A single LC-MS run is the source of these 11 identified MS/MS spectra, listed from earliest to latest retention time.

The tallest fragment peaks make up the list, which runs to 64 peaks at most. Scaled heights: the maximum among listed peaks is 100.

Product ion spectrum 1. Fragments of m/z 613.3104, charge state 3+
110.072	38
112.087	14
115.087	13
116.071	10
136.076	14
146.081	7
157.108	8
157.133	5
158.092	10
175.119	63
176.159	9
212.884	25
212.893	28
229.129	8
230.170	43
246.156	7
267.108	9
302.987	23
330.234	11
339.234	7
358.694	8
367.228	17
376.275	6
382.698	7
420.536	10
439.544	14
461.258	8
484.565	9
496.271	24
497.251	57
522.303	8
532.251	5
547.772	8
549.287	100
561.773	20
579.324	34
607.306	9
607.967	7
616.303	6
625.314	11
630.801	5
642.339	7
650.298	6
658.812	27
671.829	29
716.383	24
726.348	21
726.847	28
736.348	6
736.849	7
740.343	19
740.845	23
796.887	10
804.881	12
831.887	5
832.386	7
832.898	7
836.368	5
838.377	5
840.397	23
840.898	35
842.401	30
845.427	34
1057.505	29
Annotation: 175.119: y1 +R, 246.156: y2 +A, 522.303: y4 +YI, 579.324: y5 +G, 716.383: y6 +H, 358.694: y6^2, 845.427: y7 +E, 1057.505: y9 +PD, 607.306: y10^2 +R, 671.829: y11^2 +E, 736.348: y12^2 +E, 367.228: b1 +[TMT6plex]-H, 496.271: b2 +E, 625.314: b3 +E, 497.251: b6^2 +RPD, 561.773: b7^2 +E, 658.812: b9^2 +HG, 740.343: b10^2 +Y, 796.887: b11^2 +I, 157.108: y1-H2O, 158.092: y1-NH3, 229.129: y2-NH3, 382.698: b4-NH3^2, 650.298: b9-NH3^2, 339.234: a1, 267.108: EH internal, 110.072: imm. H, 112.087: imm. R-NH3, 136.076: imm. Y, 230.170: intact tag, 736.849: y12^2 13C, 740.845: b10^2 13C
Call: [TMT6plex]-HEERPDEHGYIAR
Certainty: secure
Lower-ranked matches: n/a
Explained intensity: 56%; Bonds covered: 11 of 12; Protein match: Heat shock protein beta-6 (HSPB6, A0A3Q2HPI8); Species: Equus caballus; Order not shown by the fragments: P5-D6

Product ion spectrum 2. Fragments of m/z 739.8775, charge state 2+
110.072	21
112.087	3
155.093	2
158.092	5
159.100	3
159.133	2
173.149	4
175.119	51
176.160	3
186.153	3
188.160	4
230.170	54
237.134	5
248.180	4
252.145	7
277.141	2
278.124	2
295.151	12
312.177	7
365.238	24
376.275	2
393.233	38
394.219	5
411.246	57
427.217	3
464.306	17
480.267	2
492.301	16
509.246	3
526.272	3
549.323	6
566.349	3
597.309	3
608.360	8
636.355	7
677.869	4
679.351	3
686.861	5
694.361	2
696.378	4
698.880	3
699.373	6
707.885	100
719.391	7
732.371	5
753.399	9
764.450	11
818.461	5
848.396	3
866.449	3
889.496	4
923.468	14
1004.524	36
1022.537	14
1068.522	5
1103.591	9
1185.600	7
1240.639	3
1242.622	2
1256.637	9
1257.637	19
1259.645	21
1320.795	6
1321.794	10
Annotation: 175.119: y1 +R, 312.177: y2 +H, 411.246: y3 +V, 526.272: y4 +D, 597.309: y5 +A, 696.378: y6 +V, 393.233: b1 +[TMT6plex]-Y, 492.301: b2 +V, 549.323: b3 +G, 636.355: b4 +S, 1068.522: b8, 158.092: y1-NH3, 295.151: y2-NH3, 394.219: y3-NH3, 509.246: y4-NH3, 679.351: y6-NH3, 866.449: y8-CH4SO, 923.468: y9-CH4SO, 1022.537: y10-CH4SO, 719.391: b5-CH4SO, 818.461: b6-CH4SO, 889.496: b7-CH4SO, 1004.524: b8-CH4SO, 1103.591: b9-CH4SO, 365.238: a1, 464.306: a2, 608.360: a4, 707.885: parent-CH4SO^2, 110.072: imm. H, 112.087: imm. R-NH3, 230.170: intact tag
Call: [TMT6plex]-YVGSM[Oxidation]VADVHR
Certainty: secure
Lower-ranked matches: n/a
Explained intensity: 75%; Bonds covered: 10 of 10; Order not shown by the fragments: none

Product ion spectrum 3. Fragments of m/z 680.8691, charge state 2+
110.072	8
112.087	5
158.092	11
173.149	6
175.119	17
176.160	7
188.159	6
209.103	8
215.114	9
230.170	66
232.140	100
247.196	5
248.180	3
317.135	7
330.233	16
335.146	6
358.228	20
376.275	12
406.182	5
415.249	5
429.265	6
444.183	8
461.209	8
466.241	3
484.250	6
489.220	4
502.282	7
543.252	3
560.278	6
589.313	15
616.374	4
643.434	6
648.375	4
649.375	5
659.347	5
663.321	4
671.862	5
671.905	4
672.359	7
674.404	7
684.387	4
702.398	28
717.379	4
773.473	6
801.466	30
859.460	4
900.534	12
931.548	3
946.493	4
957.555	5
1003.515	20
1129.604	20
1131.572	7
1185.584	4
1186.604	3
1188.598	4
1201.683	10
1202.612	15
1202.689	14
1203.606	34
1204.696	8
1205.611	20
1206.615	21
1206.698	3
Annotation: 175.119: y1 +R, 232.140: y2 +G, 461.209: y5 +GGD, 560.278: y6 +V, 659.347: y7 +V, 859.460: y9 +SL, 946.493: y10 +S, 1003.515: y11 +G, 358.228: b1 +[TMT6plex]-Q, 415.249: b2 +G, 502.282: b3 +S, 589.313: b4 +S, 702.398: b5 +L, 801.466: b6 +V, 900.534: b7 +V, 957.555: b8 +G, 1129.604: b10 +GD, 158.092: y1-NH3, 215.114: y2-NH3, 444.183: y5-NH3, 543.252: y6-NH3, 684.387: b5-H2O, 330.233: a1, 674.404: a5, 773.473: a6, 671.862: parent-H2O^2, 672.359: parent-NH3^2, 112.087: imm. R-NH3, 230.170: intact tag
Call: [TMT6plex]-QGSSLVVGGDGR
Certainty: secure
Lower-ranked matches: n/a
Explained intensity: 63%; Bonds covered: 10 of 11; Protein match: Phosphoglucomutase 1 (PGM1, A0A9L0R332); Species: Equus caballus; Order not shown by the fragments: G9-D10

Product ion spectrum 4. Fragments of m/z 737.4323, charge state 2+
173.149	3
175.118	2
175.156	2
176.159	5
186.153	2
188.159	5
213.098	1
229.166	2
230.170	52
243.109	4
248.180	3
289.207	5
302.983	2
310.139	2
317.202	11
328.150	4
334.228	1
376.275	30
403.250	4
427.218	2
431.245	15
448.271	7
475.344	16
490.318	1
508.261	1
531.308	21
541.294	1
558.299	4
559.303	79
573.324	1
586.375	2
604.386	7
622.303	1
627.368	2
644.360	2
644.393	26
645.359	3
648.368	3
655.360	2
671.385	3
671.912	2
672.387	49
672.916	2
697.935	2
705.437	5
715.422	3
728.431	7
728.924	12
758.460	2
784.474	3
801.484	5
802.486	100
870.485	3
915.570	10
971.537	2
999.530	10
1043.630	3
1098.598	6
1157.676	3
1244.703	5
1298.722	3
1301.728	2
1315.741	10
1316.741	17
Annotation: 376.275: y1 +K[TMT6plex], 475.344: y2 +V, 604.386: y3 +E, 705.437: y4 +T, 802.486: y5 +P, 915.570: y6 +I, 1043.630: y7 +Q, 1157.676: y8 +N, 317.202: b1 +[TMT6plex]-S, 431.245: b2 +N, 559.303: b3 +Q, 672.387: b4 +I, 870.485: b6 +PT, 999.530: b7 +E, 1098.598: b8 +V, 586.375: y3-H2O, 784.474: y5-H2O, 541.294: b3-H2O, 655.360: b4-NH3, 289.207: a1, 403.250: a2, 531.308: a3, 644.393: a4, 971.537: a7, 728.431: parent-H2O^2, 728.924: parent-NH3^2, 243.109: NQ internal, 310.139: PTE-H2O internal, 328.150: PTE internal, 427.218: PTEV internal, 230.170: intact tag
Call: [TMT6plex]-SNQIPTEVK[TMT6plex]
Certainty: secure
Lower-ranked matches: n/a
Explained intensity: 82%; Bonds covered: 8 of 8; Order not shown by the fragments: none

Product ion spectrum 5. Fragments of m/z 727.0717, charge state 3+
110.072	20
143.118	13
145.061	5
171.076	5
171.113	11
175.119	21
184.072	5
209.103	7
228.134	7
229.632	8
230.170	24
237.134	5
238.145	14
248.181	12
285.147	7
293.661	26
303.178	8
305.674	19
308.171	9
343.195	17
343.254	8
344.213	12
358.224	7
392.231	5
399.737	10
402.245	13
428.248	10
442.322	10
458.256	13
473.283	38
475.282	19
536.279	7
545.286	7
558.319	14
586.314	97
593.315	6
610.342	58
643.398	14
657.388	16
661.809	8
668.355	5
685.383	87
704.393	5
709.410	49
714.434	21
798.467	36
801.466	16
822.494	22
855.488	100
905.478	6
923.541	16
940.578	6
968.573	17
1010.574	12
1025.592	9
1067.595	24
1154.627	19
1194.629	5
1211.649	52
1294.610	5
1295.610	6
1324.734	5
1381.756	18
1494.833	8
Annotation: 175.119: y1 +R, 303.178: y2 +Q, 402.245: y3 +V, 473.283: y4 +A, 610.342: y5 +H, 305.674: y5^2, 709.410: y6 +V, 822.494: y7 +I, 923.541: y8 +T, 1010.574: y9 +S, 1067.595: y10 +G, 1154.627: y11 +S, 1211.649: y12 +G, 1324.734: y13 +I, 1381.756: y14 +G, 1494.833: y15 +L, 344.213: b1 +[TMT6plex]-N, 458.256: b2 +N, 586.314: b3 +Q, 685.383: b4 +V, 798.467: b5 +L, 855.488: b6 +G, 968.573: b7 +I, 1025.592: b8 +G, 593.315: y5-NH3, 1194.629: y12-NH3, 668.355: b4-NH3, 558.319: a3, 657.388: a4, 940.578: a7, 143.118: LG-CO internal, 145.061: GS internal, 171.113: LG internal, 209.103: HA internal, 228.134: QV internal, 237.134: VH internal, 308.171: VHA internal, 110.072: imm. H, 230.170: intact tag
Call: [TMT6plex]-NNQVLGIGSGSTIVHAVQR
Certainty: secure
Lower-ranked matches: n/a
Explained intensity: 78%; Bonds covered: 18 of 18; Protein match: Ribose-5-phosphate isomerase (RPIA, A0A9L0SFL2); Species: Equus caballus; Order not shown by the fragments: none

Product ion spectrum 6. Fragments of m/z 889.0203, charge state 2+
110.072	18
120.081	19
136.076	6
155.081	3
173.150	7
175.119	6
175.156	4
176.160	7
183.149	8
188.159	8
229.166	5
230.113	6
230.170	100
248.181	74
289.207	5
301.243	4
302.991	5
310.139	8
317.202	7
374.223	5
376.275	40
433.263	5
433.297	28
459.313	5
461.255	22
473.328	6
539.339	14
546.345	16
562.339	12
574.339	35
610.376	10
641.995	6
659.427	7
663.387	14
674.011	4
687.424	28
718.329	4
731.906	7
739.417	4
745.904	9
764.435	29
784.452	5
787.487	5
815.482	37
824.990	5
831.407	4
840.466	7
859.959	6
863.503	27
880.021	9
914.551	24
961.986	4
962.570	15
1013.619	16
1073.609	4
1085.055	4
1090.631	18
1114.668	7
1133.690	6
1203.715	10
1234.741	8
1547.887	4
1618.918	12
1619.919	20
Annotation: 376.275: y1 +K[TMT6plex], 433.297: y2 +G, 562.339: y3 +E, 663.387: y4 +T, 764.435: y5 +T, 863.503: y6 +V, 962.570: y7 +V, 1090.631: y8 +Q, 1203.715: y9 +I, 317.202: b1 +[TMT6plex]-S, 374.223: b2 +G, 461.255: b3 +S, 574.339: b4 +L, 687.424: b5 +I, 815.482: b6 +Q, 914.551: b7 +V, 1013.619: b8 +V, 1114.668: b9 +T, 1073.609: y8-NH3, 289.207: a1, 433.263: a3, 546.345: a4, 659.427: a5, 787.487: a6, 880.021: parent-H2O^2, 230.170: intact tag
Call: [TMT6plex]-SGSLIQVVTTEGK[TMT6plex]
Certainty: secure
Lower-ranked matches: n/a
Explained intensity: 61%; Bonds covered: 12 of 12; Protein match: Dihydropteridine reductase (QDPR, A0A9L0RIL5); Species: Equus caballus; Order not shown by the fragments: none

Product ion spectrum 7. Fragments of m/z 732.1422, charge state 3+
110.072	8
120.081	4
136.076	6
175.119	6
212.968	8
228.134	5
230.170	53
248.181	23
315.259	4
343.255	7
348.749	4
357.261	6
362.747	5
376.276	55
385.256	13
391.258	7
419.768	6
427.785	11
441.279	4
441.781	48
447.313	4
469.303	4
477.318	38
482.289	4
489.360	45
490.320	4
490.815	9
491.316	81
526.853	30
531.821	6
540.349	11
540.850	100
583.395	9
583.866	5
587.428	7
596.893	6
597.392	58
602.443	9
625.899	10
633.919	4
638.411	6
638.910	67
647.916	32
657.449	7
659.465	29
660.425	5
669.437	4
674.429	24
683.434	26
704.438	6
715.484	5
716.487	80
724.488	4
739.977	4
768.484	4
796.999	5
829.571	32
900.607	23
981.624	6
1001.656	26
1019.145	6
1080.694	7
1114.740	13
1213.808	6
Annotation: 376.276: y1 +K[TMT6plex], 489.360: y2 +L, 602.443: y3 +I, 659.465: y4 +G, 716.487: y5 +G, 829.571: y6 +L, 900.607: y7 +A, 1001.656: y8 +T, 1114.740: y9 +L, 1213.808: y10 +V, 587.428: b1 +[TMT6plex]-K[TMT6plex], 724.488: b2 +H, 362.747: b2^2, 391.258: b3^2 +G, 441.781: b4^2 +T, 981.624: b5 +V, 491.316: b5^2, 1080.694: b6 +V, 540.850: b6^2, 597.392: b7^2 +L, 647.916: b8^2 +T, 683.434: b9^2 +A, 739.977: b10^2 +L, 768.484: b11^2 +G, 796.999: b12^2 +G, 638.910: b8-H2O^2, 674.429: b9-H2O^2, 228.134: LGG internal, 110.072: imm. H, 230.170: intact tag
Call: [TMT6plex]-K[TMT6plex]HGTVVLTALGGILK[TMT6plex]
Certainty: secure
Lower-ranked matches: n/a
Explained intensity: 75%; Bonds covered: 14 of 14; Protein match: Myoglobin (MB, P68082); Species: Equus caballus; Order not shown by the fragments: none

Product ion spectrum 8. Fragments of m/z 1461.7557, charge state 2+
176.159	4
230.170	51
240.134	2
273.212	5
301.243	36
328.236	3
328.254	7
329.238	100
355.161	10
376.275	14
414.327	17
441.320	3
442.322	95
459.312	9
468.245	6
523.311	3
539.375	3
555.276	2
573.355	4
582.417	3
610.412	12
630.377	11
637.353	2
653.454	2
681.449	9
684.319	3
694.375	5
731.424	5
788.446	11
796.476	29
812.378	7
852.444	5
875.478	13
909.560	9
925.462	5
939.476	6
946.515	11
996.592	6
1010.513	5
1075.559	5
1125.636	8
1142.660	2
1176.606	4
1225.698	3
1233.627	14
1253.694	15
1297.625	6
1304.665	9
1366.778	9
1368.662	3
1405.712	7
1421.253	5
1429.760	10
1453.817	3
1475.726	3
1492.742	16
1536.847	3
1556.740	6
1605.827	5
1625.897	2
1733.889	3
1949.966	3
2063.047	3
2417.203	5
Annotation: 376.275: y1 +K[TMT6plex], 523.311: y2 +M[Oxidation], 637.353: y3 +N, 694.375: y4 +G, 852.444: y6 +GT, 939.476: y7 +S, 1010.513: y8 +A, 1297.625: y11 +GTE, 1368.662: y12 +A, 1556.740: y14 +ST, 329.238: b1 +[TMT6plex]-V, 442.322: b2 +I, 539.375: b3 +P, 610.412: b4 +A, 681.449: b5 +A, 796.476: b6 +D, 909.560: b7 +L, 996.592: b8 +S, 1125.636: b9 +E, 1253.694: b10 +Q, 1366.778: b11 +I, 1453.817: b12 +S, 1625.897: b14 +TA, 459.312: y2-CH4SO, 573.355: y3-CH4SO, 630.377: y4-CH4SO, 731.424: y5-CH4SO, 788.446: y6-CH4SO, 875.478: y7-CH4SO, 946.515: y8-CH4SO, 1075.559: y9-CH4SO, 1176.606: y10-CH4SO, 1233.627: y11-CH4SO, 1304.665: y12-CH4SO, 1405.712: y13-CH4SO, 1492.742: y14-CH4SO, 1605.827: y15-CH4SO, 1733.889: y16-CH4SO, 1949.966: y18-CH4SO, 2063.047: y19-CH4SO, 2417.203: y23-CH4SO, 1536.847: b13-H2O, 301.243: a1, 414.327: a2, 582.417: a4, 653.454: a5, 1225.698: a10, 1429.760: parent-CH4SO^2, 240.134: PAA internal, 355.161: PAAD internal, 468.245: PAADL internal, 555.276: PAADLS internal, 230.170: intact tag
Call: [TMT6plex]-VIPAADLSEQISTAGTEASGTGNM[Oxidation]K[TMT6plex]
Certainty: secure
Lower-ranked matches: n/a
Explained intensity: 93%; Bonds covered: 21 of 24; Order not shown by the fragments: G15-E17, G20-T21

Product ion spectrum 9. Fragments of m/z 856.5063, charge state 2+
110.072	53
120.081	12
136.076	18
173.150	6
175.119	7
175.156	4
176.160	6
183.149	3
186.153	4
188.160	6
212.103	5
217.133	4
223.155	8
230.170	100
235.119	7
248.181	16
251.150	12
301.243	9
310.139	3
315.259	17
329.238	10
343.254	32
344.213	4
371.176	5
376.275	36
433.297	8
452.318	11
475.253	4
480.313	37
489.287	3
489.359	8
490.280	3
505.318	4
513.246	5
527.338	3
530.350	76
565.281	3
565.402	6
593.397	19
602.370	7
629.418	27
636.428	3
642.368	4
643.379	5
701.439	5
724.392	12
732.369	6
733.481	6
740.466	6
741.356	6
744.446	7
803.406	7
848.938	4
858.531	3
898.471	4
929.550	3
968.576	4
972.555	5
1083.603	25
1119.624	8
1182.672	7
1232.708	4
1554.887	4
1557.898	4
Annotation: 376.275: y1 +K[TMT6plex], 433.297: y2 +G, 530.350: y3 +P, 629.418: y4 +V, 744.446: y5 +D, 972.555: y7 +DI, 1119.624: y8 +F, 1232.708: y9 +L, 343.254: b1 +[TMT6plex]-L, 480.313: b2 +H, 593.397: b3 +L, 740.466: b4 +F, 968.576: b6 +DI, 1083.603: b7 +D, 1182.672: b8 +V, 315.259: a1, 452.318: a2, 565.402: a3, 223.155: HL-CO internal, 251.150: HL internal, 513.246: HLFD internal, 110.072: imm. H, 120.081: imm. F, 230.170: intact tag
Call: [TMT6plex]-LHLFDIDVPGK[TMT6plex]
Certainty: secure
Lower-ranked matches: n/a
Explained intensity: 70%; Bonds covered: 9 of 10; Protein match: Omega-amidase NIT2 (NIT2, A0A9L0TJV1); Species: Equus caballus; Order not shown by the fragments: D5-I6
Probable co-eluting peptide: [TMT6plex]-TTGIVLDSGDGVTHNVPIYEGYALPHAIMR/4 at m/z 857.20, with 175.119: y1, 489.287: b3, 490.280: y4, 602.370: b4, 701.439: b5, 724.392: y6, 929.550: b7

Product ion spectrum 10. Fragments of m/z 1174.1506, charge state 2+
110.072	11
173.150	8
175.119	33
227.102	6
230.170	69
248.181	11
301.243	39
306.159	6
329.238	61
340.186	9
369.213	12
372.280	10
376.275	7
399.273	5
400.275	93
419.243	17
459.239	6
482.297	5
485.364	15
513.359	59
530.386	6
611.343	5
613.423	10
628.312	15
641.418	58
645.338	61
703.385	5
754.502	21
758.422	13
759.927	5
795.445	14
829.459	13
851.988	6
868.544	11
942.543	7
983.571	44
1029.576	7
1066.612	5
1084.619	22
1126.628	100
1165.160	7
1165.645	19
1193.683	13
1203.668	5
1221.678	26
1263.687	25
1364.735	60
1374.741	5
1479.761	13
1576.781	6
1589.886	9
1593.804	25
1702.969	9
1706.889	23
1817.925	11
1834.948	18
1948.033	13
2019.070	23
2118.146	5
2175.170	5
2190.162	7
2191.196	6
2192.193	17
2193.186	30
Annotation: 175.119: y1 +R, 306.159: y2 +M, 419.243: y3 +L, 645.338: y5 +PE, 758.422: y6 +I, 829.459: y7 +A, 942.543: y8 +L, 1029.576: y9 +S, 1126.628: y10 +P, 1263.687: y11 +H, 1364.735: y12 +T, 1479.761: y13 +D, 1593.804: y14 +N, 1706.889: y15 +L, 1834.948: y16 +Q, 1948.033: y17 +I, 2019.070: y18 +A, 329.238: b1 +[TMT6plex]-V, 400.275: b2 +A, 513.359: b3 +I, 641.418: b4 +Q, 754.502: b5 +L, 868.544: b6 +N, 983.571: b7 +D, 1084.619: b8 +T, 1221.678: b9 +H, 611.343: b9^2, 703.385: b11^2 +PS, 759.927: b12^2 +L, 1589.886: b13 +A, 795.445: b13^2, 1702.969: b14 +I, 851.988: b14^2, 628.312: y5-NH3, 1576.781: y14-NH3, 1817.925: y16-NH3, 1066.612: b8-H2O, 1203.668: b9-H2O, 301.243: a1, 372.280: a2, 485.364: a3, 613.423: a4, 1193.683: a9, 1165.645: parent-NH3^2, 227.102: PE internal, 340.186: IPE internal, 369.213: PSLA internal, 482.297: PSLAI internal, 110.072: imm. H, 230.170: intact tag
Call: [TMT6plex]-VAIQLNDTHPSLAIPELMR
Certainty: secure
Lower-ranked matches: n/a
Explained intensity: 90%; Bonds covered: 17 of 18; Order not shown by the fragments: P15-E16

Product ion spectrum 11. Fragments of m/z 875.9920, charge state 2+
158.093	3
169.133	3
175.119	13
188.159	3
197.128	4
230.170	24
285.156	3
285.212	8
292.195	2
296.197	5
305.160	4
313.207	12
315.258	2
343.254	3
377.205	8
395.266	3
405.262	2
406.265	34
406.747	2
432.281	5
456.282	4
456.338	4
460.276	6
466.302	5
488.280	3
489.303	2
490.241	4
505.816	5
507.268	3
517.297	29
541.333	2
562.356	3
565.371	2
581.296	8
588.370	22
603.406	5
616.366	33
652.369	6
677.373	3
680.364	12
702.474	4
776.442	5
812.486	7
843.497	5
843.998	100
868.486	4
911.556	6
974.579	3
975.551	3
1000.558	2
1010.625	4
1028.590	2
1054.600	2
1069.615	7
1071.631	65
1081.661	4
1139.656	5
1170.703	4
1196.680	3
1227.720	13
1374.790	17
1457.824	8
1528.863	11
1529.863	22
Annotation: 175.119: y1 +R, 507.268: y4 +NAF, 677.373: y6 +AV, 776.442: y7 +V, 974.579: y9 +VV, 1071.631: y10 +P, 1170.703: y11 +V, 1227.720: y12 +G, 1374.790: y13 +F, 377.205: b1 +[TMT6plex]-M[Oxidation], 581.296: b3 +FG, 680.364: b4 +V, 975.551: b7 +PVV, 158.093: y1-NH3, 305.160: y2-NH3, 490.241: y4-NH3, 1054.600: y10-NH3, 460.276: b2-CH4SO, 517.297: b3-CH4SO, 616.366: b4-CH4SO, 812.486: b6-CH4SO, 911.556: b7-CH4SO, 1010.625: b8-CH4SO, 1081.661: b9-CH4SO, 652.369: a4, 843.998: parent-CH4SO^2, 285.156: AVN internal, 296.197: VPV internal, 395.266: VPVV internal, 466.302: PVVVA internal, 565.371: PVVVAV internal, 230.170: intact tag
Call: [TMT6plex]-M[Oxidation]FGVPVVVAVNAFR
Certainty: secure
Lower-ranked matches: n/a
Explained intensity: 67%; Bonds covered: 9 of 13; Protein match: C-1-tetrahydrofolate synthase, cytoplasmic (MTHFD1, A0A9L0SVF2); Species: Equus caballus; Order not shown by the fragments: A9-V10, N11-F13

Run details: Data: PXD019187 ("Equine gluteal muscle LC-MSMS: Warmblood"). The origin of the sample is Equus caballus. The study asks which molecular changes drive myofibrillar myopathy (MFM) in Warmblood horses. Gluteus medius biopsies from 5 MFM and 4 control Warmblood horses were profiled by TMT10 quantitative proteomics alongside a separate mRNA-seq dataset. Experimental condition: strain: Warmblood; material: gluteus medius muscle; mixed groups: myofibrillar myopathy and control horses in one TMT10 set; extract: RIPA buffer protein extract, tryptic peptides. The peptides result from digestion with trypsin. Source instrument: Q Exactive HF.